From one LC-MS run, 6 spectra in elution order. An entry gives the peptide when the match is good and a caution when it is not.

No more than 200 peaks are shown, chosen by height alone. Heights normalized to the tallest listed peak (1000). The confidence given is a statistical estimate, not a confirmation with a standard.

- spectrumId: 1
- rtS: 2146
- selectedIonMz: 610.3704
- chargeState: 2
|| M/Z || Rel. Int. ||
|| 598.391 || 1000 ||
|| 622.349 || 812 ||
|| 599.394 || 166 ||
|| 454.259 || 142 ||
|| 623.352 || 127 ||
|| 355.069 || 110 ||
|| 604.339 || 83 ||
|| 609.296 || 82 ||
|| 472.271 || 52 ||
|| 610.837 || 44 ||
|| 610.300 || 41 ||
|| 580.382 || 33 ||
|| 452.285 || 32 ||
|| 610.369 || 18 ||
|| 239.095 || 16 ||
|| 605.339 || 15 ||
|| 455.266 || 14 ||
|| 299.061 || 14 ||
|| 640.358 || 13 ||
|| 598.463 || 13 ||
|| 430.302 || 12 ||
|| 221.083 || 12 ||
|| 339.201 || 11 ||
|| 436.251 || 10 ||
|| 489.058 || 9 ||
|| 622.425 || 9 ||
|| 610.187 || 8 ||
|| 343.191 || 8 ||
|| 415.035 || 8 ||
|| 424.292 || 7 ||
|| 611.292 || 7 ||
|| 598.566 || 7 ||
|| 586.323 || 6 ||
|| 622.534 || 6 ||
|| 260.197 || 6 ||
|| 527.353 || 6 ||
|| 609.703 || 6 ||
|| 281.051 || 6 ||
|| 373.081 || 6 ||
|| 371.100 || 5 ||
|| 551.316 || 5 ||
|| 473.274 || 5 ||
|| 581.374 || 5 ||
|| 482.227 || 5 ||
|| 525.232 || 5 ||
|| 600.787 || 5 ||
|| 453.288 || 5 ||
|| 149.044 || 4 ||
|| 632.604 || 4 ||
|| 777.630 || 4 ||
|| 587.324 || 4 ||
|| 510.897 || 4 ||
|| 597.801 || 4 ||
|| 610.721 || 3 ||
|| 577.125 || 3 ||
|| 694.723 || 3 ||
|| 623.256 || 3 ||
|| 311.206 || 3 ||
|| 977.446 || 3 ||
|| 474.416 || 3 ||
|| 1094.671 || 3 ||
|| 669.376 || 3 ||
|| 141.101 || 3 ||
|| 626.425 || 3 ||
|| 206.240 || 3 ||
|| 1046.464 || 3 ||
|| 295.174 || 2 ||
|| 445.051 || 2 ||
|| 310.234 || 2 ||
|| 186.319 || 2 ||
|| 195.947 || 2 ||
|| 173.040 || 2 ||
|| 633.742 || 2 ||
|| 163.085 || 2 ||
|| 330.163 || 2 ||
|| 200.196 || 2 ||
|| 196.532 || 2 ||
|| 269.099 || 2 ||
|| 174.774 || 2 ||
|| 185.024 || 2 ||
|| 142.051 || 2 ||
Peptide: no reliable match

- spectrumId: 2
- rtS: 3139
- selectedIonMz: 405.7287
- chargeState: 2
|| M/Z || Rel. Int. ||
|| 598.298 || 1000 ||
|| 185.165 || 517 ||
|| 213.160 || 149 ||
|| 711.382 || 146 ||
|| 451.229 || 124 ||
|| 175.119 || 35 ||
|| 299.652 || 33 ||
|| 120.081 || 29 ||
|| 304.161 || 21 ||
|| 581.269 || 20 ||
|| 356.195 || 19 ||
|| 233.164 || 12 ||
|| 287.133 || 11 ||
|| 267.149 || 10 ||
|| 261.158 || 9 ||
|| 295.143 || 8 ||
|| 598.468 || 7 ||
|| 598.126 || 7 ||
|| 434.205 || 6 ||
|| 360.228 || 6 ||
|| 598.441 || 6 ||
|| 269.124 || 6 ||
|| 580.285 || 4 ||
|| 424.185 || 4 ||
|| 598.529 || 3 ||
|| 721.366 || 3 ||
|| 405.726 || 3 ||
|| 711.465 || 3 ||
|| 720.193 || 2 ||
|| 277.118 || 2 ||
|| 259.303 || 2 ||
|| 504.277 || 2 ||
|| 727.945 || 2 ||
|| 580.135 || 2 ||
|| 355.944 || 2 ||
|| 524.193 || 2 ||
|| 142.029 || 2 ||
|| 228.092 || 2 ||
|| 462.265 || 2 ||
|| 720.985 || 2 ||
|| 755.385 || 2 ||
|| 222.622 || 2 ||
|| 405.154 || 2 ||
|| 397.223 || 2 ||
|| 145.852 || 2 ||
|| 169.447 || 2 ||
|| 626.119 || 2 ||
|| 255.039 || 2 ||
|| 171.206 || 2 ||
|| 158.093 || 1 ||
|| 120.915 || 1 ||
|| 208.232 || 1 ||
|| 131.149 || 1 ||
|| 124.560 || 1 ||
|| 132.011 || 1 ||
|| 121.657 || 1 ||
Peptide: VLQEGHK, probability 0.45
Interpreted peaks:
185.165,a2
213.160,b2
267.149,y2-NH3
299.652,y5++
356.195,y6++
405.726,prec++
580.285,y5-H2O
581.269,y5-NH3
598.298,y5
711.382,y6

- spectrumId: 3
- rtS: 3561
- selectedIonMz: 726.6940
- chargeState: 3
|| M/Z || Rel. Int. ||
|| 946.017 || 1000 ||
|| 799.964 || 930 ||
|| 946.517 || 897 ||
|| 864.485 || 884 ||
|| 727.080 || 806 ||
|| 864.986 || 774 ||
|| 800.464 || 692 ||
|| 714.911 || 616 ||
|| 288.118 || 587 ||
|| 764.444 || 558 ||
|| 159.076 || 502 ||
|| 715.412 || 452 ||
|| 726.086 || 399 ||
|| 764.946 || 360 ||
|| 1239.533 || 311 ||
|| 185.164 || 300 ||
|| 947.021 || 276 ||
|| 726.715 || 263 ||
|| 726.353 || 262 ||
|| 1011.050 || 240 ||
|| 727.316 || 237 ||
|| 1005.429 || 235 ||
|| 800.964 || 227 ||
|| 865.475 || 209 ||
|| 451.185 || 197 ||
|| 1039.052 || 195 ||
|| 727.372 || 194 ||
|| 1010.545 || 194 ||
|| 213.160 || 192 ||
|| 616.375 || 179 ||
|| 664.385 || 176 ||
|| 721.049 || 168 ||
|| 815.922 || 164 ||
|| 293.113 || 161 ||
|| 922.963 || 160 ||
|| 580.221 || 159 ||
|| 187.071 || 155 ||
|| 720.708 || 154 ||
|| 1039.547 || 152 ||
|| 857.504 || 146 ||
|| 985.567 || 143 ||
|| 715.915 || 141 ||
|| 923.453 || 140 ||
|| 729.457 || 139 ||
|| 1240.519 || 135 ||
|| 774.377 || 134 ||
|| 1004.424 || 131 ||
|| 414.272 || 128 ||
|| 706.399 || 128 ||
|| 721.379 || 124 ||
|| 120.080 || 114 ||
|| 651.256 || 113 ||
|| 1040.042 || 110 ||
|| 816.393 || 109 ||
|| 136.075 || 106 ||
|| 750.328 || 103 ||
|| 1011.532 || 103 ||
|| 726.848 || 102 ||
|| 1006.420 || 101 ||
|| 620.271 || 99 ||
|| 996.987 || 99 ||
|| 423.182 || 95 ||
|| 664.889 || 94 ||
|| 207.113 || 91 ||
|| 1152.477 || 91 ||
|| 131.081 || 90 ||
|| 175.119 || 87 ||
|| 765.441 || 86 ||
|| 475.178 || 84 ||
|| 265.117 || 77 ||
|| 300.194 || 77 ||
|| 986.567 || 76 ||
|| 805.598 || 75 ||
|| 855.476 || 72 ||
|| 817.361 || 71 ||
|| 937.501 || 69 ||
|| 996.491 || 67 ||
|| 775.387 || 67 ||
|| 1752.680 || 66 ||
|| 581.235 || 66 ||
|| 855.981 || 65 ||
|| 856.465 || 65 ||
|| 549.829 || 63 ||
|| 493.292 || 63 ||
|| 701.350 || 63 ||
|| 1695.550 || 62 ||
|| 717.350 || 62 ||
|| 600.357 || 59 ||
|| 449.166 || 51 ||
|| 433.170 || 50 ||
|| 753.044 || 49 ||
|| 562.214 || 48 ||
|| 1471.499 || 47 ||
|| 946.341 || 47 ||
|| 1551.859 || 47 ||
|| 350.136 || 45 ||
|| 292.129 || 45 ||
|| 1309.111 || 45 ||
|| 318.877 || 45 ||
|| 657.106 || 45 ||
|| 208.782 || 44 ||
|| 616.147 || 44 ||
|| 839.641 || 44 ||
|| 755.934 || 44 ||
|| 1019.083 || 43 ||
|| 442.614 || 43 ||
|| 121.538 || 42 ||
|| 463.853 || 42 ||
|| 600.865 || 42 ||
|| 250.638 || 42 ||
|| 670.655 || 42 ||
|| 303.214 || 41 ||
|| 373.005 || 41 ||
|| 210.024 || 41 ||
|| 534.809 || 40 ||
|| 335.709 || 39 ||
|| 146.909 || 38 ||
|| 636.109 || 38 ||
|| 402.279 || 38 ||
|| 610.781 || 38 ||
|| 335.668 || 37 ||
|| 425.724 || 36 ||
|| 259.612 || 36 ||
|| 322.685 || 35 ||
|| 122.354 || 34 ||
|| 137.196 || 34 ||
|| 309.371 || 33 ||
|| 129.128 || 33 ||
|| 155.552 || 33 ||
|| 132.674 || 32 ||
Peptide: no confident match

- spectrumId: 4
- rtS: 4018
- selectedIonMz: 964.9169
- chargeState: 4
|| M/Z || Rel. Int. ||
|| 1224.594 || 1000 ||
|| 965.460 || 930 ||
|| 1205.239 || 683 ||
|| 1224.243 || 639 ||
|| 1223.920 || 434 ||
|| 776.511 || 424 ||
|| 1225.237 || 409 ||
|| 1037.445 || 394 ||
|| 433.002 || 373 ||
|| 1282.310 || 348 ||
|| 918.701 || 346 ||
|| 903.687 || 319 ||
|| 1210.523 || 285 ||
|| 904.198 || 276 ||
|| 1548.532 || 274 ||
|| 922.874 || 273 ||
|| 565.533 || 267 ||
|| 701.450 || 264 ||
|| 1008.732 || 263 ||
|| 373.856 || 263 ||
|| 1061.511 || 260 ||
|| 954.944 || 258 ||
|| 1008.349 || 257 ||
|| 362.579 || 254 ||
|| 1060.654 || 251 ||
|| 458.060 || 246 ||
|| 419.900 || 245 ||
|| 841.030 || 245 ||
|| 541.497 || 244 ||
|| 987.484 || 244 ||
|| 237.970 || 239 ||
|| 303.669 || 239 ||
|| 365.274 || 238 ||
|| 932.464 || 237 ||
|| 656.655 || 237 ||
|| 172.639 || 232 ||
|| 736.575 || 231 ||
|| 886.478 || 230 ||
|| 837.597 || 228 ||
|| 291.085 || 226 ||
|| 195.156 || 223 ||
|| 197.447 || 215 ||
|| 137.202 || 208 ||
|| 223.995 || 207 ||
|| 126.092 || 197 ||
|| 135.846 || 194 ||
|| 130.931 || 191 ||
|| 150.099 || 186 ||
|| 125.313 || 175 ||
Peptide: unassigned

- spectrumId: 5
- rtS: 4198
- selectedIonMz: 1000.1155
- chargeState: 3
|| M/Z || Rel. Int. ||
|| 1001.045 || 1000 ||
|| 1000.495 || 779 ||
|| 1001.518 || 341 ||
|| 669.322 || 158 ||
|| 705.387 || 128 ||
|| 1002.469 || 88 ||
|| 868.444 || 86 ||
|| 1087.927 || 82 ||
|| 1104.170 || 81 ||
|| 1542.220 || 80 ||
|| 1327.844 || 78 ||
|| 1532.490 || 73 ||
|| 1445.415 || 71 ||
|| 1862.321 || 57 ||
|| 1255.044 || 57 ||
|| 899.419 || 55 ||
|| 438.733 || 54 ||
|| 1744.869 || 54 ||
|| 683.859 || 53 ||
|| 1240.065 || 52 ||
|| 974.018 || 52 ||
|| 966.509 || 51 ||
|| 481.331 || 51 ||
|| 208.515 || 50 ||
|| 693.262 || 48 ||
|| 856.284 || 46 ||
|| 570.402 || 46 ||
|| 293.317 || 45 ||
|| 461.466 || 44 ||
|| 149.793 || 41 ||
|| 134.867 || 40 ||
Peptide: no confident match

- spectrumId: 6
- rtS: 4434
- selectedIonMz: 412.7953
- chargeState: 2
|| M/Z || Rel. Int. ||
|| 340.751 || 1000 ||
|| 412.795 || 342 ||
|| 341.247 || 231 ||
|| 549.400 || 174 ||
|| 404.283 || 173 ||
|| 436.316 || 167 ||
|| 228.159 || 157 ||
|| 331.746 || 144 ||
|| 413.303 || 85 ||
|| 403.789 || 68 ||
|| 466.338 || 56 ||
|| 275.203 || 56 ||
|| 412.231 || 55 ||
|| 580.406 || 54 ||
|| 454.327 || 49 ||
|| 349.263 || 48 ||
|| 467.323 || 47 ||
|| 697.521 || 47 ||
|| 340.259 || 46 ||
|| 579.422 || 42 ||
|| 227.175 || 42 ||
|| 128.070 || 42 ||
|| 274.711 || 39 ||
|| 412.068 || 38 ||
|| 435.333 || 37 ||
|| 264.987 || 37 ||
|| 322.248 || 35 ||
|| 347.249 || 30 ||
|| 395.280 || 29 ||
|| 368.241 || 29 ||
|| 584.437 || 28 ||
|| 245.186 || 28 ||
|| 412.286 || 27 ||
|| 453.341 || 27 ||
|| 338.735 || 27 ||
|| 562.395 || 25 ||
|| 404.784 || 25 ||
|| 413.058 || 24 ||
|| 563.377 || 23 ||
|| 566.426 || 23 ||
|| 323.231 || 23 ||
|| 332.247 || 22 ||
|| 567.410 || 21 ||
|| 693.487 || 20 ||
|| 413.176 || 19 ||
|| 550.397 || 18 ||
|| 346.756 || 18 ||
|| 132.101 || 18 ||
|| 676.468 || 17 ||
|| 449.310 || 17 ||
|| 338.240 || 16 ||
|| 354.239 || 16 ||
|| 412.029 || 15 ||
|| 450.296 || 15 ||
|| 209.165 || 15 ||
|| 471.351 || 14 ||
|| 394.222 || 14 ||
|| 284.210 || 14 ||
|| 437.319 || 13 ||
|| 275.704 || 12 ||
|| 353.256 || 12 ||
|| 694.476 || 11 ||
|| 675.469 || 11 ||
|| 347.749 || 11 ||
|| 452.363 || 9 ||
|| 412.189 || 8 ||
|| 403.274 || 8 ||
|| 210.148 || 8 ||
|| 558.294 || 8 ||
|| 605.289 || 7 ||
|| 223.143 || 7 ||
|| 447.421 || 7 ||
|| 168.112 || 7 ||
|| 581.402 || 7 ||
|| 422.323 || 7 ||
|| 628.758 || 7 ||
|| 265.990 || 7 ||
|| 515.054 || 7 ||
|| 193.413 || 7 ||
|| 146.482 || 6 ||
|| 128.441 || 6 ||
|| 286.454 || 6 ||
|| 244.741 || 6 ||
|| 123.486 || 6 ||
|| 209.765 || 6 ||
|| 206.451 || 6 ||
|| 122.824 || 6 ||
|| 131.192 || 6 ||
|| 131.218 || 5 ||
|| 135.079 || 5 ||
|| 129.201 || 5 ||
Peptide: no reliable match

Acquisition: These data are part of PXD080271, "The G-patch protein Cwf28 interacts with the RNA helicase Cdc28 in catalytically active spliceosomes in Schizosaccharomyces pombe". Sampled organism(s): Schizosaccharomyces pombe. The study asks which proteins associate with the essential fission yeast G-patch protein Cwf28, to place it within the spliceosome. Native Cwf28-containing complexes were isolated by tandem affinity purification from a TAP-tagged strain and identified by LC-MS/MS. Two biological replicates were each measured in technical duplicate, with no control pulldown. The digesting enzyme was trypsin. Acquisition: HCD on LTQ Orbitrap Elite.